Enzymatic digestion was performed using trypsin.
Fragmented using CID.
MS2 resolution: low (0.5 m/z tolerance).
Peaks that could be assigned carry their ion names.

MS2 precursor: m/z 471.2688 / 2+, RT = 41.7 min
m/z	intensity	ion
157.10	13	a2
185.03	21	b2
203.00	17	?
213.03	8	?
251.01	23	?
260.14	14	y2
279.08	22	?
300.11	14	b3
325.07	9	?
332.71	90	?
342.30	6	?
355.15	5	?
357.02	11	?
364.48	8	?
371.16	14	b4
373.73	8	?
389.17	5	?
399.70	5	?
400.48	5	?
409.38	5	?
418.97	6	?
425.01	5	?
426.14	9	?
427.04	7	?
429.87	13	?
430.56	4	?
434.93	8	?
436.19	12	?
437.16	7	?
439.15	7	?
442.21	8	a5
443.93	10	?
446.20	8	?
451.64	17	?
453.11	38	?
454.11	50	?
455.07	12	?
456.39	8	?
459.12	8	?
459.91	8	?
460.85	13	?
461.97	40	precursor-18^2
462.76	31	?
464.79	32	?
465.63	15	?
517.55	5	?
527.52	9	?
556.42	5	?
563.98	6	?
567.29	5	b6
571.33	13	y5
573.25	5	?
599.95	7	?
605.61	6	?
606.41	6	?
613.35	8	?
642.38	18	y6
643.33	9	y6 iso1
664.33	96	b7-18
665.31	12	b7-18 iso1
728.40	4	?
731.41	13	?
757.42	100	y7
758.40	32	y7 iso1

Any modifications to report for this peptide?
None.

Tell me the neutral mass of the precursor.
Evaluating 2 × (m/z − 1.00728) gives 940.523 Da.

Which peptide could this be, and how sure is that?
AIDAVPDLK - 0.98

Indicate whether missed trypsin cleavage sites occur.
No site was missed.

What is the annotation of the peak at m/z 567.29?
The peak at m/z 567.29 is b6: the first 6 residues (AIDAVP), charge 1+.

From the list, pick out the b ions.
b2, b3, b4 and b6.